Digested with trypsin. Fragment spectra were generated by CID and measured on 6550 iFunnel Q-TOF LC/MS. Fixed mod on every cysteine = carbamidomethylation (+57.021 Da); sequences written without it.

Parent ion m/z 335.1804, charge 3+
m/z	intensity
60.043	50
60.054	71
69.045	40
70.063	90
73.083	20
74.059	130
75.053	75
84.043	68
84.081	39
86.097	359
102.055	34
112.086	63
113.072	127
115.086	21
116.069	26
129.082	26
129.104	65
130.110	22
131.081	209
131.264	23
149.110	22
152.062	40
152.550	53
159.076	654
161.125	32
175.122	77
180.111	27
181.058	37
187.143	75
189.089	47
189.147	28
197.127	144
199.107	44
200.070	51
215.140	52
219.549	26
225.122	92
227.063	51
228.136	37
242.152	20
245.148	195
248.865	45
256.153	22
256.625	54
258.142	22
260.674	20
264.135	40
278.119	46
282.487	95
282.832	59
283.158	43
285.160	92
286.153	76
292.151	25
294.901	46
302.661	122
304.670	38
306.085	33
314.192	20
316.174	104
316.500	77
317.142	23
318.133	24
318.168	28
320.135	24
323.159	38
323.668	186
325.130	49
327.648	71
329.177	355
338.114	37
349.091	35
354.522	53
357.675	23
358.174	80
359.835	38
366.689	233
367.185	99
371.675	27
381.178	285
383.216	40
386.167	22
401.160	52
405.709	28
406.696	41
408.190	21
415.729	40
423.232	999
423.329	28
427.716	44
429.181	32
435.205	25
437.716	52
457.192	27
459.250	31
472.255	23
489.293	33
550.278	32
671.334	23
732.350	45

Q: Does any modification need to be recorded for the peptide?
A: No, none to report.

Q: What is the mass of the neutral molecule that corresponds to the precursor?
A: The m/z less the proton mass (1.00728), all multiplied by 3, is 1002.519 Da.

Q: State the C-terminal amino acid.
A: Residue: arginine (R).

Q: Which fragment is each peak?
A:
423.23 → y7^2+
159.08 → b2
86.10 → imm(L/I)
329.18 → precursor-H2O^3+
366.69 → y6^2+
131.08 → a2
245.15 → y4^2+
197.13 → internal TL-H2O
74.06 → imm(T)
302.66 → y5^2+
316.17 → y8^3+
358.17 → y6-NH3^2+
175.12 → y1
187.14 → internal TL-CO
84.04 → imm(Q-NH3)
112.09 → imm(R-NH3)
215.14 → internal TL
406.70 → b8-NH3^2+
489.29 → y4
472.26 → y4-NH3
314.19 → y2-NH3
242.15 → internal LQ

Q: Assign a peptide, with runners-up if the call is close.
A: GTLQDGTRR 95%